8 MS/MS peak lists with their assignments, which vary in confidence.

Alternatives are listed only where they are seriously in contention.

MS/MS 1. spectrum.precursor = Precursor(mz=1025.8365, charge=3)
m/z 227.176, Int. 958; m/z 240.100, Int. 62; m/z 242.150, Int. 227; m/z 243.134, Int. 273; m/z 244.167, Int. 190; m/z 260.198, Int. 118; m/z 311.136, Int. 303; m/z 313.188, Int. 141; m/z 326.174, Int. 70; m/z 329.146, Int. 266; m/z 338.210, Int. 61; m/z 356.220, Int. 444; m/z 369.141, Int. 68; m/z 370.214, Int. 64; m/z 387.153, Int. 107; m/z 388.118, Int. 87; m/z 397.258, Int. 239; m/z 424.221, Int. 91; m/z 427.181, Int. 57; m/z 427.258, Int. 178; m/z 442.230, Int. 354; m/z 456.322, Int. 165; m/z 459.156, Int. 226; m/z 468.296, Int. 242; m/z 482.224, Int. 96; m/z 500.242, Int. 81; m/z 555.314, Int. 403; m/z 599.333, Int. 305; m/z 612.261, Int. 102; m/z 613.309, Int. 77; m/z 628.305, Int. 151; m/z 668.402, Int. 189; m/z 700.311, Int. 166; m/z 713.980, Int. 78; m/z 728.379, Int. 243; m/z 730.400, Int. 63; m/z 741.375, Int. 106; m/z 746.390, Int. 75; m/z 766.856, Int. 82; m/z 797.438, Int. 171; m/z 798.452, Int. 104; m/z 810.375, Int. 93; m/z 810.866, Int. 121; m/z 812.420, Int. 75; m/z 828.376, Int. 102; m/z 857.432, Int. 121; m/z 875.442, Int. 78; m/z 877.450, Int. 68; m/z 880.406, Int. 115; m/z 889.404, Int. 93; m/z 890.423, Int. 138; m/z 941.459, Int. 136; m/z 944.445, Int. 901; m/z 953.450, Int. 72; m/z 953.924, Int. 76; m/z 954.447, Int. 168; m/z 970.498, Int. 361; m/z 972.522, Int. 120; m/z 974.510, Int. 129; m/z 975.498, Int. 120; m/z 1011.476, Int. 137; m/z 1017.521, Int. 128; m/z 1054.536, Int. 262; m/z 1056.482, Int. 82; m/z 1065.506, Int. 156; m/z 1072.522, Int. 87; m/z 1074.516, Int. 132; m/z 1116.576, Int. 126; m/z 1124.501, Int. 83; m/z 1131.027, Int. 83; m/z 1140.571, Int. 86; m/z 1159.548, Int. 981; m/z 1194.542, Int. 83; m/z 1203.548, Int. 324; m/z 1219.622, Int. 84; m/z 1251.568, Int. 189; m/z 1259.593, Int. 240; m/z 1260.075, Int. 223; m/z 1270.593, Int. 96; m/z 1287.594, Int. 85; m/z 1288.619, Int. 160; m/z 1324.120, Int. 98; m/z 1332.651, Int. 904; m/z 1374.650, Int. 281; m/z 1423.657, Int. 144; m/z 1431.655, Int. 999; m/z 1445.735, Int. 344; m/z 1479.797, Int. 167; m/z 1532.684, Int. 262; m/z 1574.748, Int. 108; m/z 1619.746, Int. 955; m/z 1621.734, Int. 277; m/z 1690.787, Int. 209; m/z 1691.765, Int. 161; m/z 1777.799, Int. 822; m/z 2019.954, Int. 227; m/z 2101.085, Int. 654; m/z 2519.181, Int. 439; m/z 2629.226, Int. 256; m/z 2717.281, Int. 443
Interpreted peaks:
y5++	326.174
y12	1619.746
y12++	810.375
y19++	1203.548
y20	2519.181
y20++	1260.075
b5	442.230
b6	555.314
b7	668.402
b8	797.438
y19-H2O++	1194.542
y20-NH3++	1251.568
b5-H2O	424.221
b10-NH3	974.510
b18-H2O	2019.954
b19-H2O++	1074.516
Proposed sequence: LGEAALLQ(+0.98)GHHQVVEMC(+57.02)YQRTKNFDK selected as M+2
Confidence: 0.10
Alternative assignments: LGEAALLQGHHQVVEMC(+57.02)YQRTKN(+0.98)FDK selected as M+2 (prob. 0.10); LGEAALLQGHHQ(+0.98)VVEMC(+57.02)YQRTKNFDK selected as M+2 (prob. 0.05)

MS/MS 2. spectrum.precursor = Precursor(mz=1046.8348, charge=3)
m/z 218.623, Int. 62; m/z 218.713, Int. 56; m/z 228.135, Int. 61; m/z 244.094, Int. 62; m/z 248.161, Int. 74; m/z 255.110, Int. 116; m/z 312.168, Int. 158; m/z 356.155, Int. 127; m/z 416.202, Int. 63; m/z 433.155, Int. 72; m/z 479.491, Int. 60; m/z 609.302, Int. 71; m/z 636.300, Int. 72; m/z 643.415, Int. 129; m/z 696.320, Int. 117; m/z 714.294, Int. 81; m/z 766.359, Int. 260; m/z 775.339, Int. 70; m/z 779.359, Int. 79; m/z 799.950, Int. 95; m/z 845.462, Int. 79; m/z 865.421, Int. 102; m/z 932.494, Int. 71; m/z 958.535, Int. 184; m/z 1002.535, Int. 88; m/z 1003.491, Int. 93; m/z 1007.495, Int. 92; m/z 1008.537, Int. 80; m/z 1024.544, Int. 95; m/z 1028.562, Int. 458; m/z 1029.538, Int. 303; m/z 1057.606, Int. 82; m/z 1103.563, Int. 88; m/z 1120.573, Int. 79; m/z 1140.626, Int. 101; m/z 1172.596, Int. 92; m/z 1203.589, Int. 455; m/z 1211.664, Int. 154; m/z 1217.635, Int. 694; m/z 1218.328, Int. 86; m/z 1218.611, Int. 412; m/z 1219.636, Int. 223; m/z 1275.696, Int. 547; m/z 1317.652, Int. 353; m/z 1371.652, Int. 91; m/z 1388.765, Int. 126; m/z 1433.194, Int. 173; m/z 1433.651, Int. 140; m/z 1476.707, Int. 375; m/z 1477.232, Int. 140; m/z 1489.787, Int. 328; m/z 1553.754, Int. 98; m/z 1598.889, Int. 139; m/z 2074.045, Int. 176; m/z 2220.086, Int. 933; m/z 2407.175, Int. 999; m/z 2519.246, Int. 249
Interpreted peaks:
y2	248.161
y6	766.359
y7	865.421
y9	1007.495
y10	1120.573
y11	1217.635
y14	1489.787
y20	2220.086
y21++	1203.589
y22	2519.246
y23++	1317.652
y10-NH3	1103.563
y19-NH3	2074.045
b3-H2O	255.110
b4-H2O	356.155
b7-NH3	714.294
internal-STED	433.155
Proposed sequence: NASTEDLWEC(+57.02)LEQASGKPIAAVMNSWTK selected as M+2
Confidence: 0.90
Elemental formula: C135H210N36O46S2

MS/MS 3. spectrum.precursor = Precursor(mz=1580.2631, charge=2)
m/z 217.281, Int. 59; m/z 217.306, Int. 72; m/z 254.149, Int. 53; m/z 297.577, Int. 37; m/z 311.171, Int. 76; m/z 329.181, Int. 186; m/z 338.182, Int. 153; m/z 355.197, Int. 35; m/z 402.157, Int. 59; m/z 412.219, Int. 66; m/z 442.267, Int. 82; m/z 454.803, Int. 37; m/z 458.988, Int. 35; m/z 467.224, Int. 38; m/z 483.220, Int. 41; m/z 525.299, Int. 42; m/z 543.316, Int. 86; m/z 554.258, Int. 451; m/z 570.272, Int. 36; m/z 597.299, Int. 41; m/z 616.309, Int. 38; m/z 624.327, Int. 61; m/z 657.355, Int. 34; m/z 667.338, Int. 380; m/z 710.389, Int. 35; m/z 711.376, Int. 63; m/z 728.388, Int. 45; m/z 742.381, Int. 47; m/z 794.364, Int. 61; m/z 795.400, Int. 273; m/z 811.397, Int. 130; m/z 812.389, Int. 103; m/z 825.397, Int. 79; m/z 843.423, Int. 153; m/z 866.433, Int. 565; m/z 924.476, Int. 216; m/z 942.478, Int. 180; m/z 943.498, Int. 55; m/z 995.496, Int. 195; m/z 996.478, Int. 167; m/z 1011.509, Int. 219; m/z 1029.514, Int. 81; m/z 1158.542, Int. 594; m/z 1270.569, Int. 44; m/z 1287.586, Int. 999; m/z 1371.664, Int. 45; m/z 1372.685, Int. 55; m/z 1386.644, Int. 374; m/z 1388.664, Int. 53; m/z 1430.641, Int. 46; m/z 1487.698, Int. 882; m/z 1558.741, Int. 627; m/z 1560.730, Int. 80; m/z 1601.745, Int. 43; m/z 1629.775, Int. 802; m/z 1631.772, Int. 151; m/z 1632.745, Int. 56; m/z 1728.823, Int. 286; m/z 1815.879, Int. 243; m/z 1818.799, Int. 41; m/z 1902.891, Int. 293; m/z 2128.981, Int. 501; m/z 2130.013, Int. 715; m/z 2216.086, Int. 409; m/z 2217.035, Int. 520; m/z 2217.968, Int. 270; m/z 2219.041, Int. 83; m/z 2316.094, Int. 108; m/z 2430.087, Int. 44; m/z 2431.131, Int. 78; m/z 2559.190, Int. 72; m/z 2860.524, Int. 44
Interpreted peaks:
y2	338.182
y3	467.224
y4	554.258
y5	667.338
y6	795.400
y7	866.433
y8	995.496
y9	1158.542
y10	1287.586
y11	1386.644
y12	1487.698
y13	1558.741
y14	1629.775
y15	1728.823
y16	1815.879
y17	1902.891
y19	2128.981
y22	2430.087
b3	329.181
b4	442.267
b5	543.316
b7	657.355
b8	728.388
b9	843.423
b10	942.478
b11	1029.514
y10-NH3	1270.569
b3-H2O	311.171
b5-H2O	525.299
b8-H2O	710.389
b8-NH3	711.376
b9-H2O	825.397
b10-H2O	924.476
b11-H2O	1011.509
Proposed sequence: LSQLTGGADVSPESSVAATVEYEAQLSEYR selected as M+2
Confidence: 0.99
Elemental formula: C135H213N35O52

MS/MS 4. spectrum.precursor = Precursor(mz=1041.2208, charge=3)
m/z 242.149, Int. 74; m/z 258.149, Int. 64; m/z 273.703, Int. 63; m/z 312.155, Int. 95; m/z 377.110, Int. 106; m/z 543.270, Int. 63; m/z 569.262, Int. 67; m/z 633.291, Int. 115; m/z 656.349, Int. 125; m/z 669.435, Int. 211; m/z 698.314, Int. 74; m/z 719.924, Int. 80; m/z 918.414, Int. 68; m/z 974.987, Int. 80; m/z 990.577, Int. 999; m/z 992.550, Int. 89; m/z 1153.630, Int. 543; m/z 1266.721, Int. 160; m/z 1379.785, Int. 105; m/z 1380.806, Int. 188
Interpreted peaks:
y6	669.435
y9	990.577
y10	1153.630
y11	1266.721
y12	1379.785
y2-NH3	258.149
b3-H2O	312.155
b5-NH3	569.262
internal-LQ	242.149
Proposed sequence: ESLQQELEELLGTDGVLLYPSHPLIAQK selected as M+1
Confidence: 0.60

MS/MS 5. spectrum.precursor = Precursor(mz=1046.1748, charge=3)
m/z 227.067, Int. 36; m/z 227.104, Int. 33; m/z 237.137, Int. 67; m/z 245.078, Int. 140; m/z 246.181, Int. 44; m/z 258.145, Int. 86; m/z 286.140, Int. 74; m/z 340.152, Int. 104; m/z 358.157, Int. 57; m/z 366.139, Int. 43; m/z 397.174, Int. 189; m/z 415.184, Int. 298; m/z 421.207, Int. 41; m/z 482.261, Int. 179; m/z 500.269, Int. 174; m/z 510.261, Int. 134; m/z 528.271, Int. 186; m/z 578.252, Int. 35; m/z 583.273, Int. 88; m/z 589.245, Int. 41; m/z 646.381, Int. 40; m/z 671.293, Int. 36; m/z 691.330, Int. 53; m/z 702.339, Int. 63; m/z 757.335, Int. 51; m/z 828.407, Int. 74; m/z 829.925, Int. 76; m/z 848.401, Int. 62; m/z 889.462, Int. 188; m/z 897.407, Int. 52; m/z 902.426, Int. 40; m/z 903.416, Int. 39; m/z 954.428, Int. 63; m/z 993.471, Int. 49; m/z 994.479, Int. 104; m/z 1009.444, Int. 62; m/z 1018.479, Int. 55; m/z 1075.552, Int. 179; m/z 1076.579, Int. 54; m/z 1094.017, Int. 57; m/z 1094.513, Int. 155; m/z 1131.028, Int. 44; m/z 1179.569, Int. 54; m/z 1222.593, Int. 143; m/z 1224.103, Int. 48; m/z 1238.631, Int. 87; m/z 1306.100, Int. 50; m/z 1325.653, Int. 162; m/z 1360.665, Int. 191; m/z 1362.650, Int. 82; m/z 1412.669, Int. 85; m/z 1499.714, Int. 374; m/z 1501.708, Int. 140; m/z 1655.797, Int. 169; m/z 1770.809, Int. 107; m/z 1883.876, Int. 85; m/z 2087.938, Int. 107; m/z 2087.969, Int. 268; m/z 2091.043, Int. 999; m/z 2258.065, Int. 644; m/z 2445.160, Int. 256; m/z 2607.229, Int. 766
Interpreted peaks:
y5	646.381
y7	889.462
y9	1075.552
y10	1238.631
y11	1325.653
y12	1412.669
y13	1499.714
y15	1655.797
y15++	828.407
y16	1770.809
y19	2087.969
y20++	1094.017
y21	2258.065
y23++	1222.593
y24	2607.229
y25++	1360.665
b2	245.078
b3	358.157
b4	415.184
b5	528.271
b6	691.330
b2-H2O	227.067
b3-H2O	340.152
b4-H2O	397.174
b5-H2O	510.261
a5	500.269
internal-SVA	258.145
internal-DLG	286.140
internal-GIYS	421.207
y20++ isotope	1094.513
Proposed sequence: EDLGIYSVAVTDTDGVSSSYSVNEEELKK selected as M+2
Confidence: 0.99
Elemental formula: C134H212N32O54

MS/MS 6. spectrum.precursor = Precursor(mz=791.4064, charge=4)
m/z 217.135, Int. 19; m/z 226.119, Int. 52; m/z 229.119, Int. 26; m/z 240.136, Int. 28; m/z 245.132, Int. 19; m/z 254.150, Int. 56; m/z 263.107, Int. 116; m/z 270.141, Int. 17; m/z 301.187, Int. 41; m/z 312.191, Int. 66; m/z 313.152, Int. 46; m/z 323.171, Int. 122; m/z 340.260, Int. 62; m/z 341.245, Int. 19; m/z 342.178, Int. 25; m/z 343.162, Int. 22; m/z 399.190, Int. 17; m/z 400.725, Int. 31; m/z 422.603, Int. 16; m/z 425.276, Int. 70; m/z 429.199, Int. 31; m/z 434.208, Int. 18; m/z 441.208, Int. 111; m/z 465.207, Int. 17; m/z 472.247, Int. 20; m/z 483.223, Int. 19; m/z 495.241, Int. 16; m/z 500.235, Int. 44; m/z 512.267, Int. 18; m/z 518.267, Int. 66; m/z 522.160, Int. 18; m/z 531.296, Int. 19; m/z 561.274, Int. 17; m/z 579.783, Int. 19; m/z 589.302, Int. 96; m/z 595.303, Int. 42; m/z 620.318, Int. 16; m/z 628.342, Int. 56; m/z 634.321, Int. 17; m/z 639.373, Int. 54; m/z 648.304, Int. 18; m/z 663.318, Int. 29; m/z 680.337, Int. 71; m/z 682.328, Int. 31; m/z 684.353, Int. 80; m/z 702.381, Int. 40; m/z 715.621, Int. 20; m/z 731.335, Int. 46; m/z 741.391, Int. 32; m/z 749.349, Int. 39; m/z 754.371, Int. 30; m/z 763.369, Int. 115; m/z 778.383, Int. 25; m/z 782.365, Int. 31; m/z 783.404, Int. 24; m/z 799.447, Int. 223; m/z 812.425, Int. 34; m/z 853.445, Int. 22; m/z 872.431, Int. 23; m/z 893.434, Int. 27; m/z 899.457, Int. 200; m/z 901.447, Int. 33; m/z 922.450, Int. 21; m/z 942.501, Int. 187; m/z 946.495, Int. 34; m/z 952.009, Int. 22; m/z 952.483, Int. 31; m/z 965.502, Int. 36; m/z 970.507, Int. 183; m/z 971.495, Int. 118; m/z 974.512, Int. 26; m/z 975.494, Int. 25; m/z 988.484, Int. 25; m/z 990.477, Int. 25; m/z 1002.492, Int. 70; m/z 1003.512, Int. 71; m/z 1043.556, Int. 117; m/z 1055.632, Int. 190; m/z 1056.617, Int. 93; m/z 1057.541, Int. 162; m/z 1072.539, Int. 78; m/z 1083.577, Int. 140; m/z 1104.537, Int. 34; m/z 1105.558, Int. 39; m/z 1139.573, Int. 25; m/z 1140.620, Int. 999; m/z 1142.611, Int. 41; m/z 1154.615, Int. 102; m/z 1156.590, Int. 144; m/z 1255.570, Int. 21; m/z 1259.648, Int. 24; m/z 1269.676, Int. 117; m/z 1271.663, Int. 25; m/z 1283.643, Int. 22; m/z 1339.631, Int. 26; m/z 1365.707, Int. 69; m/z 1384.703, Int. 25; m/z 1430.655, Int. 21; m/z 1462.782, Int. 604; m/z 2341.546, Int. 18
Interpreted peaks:
y5	518.267
y6	589.302
y7	702.381
y8	799.447
y9	946.495
y10	1043.556
y11	1140.620
y13	1365.707
y14	1462.782
y18++	952.009
b14	1259.648
b3-H2O	254.150
b9-H2O	754.371
b10-H2O	901.447
b11-H2O	1002.492
internal-PSQ	313.152
internal-QPP	323.171
internal-PPF	342.178
internal-PSAS	343.162
internal-PSQQ	441.208
Proposed sequence: ASIPSASSAFTPAAPSQQPPQPPFPLAGSAQR selected as M+1
Confidence: 0.85
Elemental formula: C141H217N39O44

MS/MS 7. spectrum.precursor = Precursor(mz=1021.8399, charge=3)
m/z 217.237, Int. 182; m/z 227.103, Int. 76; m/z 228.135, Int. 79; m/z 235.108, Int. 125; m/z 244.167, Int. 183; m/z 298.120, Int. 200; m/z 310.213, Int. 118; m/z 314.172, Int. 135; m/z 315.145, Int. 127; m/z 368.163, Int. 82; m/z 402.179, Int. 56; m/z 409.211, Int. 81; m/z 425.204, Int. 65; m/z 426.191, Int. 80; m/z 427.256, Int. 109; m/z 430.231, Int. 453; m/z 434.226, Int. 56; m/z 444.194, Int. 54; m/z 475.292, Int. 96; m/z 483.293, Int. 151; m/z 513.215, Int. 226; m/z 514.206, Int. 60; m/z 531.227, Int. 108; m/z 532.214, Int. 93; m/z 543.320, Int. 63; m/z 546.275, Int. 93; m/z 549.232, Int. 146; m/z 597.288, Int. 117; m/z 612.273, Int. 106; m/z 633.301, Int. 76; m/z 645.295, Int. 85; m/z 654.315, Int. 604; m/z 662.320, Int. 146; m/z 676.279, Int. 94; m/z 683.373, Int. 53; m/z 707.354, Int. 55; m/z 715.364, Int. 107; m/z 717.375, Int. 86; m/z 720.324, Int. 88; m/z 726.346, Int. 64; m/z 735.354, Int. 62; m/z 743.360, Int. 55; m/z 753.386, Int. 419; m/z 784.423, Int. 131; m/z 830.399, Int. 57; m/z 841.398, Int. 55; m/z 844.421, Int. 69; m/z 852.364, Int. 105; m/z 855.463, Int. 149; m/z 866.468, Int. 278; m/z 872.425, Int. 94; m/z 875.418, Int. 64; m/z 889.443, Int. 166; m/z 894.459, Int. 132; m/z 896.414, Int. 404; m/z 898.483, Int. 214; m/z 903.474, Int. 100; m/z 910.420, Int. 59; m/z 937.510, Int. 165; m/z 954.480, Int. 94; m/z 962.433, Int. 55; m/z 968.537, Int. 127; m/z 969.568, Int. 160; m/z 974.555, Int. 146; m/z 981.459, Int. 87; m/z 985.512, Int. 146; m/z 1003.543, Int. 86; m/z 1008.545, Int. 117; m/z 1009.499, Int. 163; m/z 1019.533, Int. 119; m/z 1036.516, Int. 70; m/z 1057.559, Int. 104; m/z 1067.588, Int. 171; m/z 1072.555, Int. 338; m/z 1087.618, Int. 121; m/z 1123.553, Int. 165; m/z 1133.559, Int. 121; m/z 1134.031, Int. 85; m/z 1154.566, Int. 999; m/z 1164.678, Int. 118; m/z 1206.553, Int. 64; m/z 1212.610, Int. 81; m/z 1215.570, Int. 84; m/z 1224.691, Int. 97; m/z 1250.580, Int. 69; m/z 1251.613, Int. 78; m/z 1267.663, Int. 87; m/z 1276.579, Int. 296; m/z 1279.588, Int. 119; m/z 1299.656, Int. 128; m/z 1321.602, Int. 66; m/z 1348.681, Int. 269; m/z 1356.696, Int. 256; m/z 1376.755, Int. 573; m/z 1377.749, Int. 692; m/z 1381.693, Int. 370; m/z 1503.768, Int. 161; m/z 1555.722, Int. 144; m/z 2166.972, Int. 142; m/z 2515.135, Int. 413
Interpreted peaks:
y2	244.167
y5	483.293
y7	683.373
y8	784.423
y9	855.463
y10	968.537
y12	1164.678
y14	1376.755
b7	852.364
b12	1279.588
b12-CH4SO	1215.570
y14 isotope	1377.749
Proposed sequence: VM(+15.99)AENQYGIGEAYEIPDPVIATAEPAAPK selected as M+3
Confidence: 0.90
Elemental formula: C136H210N32O46S

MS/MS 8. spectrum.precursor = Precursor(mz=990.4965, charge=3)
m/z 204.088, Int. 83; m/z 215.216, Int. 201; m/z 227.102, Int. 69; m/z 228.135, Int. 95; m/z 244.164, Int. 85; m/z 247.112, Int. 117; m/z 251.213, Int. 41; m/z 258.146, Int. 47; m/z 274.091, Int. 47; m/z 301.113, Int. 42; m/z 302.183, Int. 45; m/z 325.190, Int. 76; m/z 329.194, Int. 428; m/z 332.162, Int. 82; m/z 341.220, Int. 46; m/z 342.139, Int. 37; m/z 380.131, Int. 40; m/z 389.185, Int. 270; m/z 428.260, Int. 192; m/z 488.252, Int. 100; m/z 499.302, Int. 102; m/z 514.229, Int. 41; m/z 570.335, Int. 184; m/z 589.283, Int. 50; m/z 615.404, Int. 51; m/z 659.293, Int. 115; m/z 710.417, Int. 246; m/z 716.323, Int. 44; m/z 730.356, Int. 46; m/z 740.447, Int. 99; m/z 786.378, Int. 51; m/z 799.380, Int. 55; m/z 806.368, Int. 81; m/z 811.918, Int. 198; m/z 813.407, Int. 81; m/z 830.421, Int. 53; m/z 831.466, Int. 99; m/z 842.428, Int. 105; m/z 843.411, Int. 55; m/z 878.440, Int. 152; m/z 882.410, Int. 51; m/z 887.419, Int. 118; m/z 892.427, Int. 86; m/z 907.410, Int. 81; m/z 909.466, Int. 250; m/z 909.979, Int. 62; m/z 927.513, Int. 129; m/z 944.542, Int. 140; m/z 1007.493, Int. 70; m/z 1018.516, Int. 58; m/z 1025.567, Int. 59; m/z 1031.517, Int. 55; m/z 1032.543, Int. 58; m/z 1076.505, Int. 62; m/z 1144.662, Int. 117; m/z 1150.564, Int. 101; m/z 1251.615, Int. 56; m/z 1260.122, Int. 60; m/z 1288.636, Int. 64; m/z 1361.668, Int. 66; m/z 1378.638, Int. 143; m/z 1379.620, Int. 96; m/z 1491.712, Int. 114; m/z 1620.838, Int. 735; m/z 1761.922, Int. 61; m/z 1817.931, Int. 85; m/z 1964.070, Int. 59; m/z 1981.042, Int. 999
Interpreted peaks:
y2	244.164
y8	831.466
y9	944.542
y11	1144.662
y17	1817.931
y17++	909.466
y19++	1031.517
y25++	1361.668
b2	247.112
b8	907.410
y9-NH3	927.513
b6-H2O	659.293
b8-CH4SO	843.411
Proposed sequence: VM(+15.99)FGPEMVMLGPDEQFTVLSLSGDKPK selected as M+1
Confidence: 0.80

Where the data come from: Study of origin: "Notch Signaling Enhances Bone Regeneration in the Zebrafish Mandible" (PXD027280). The sample is from Danio rerio. The sample was digested using trypsin. Instrument = Q Exactive HF. Processing: isotope clusters collapsed and converted to charge 1; other peaks left as measured.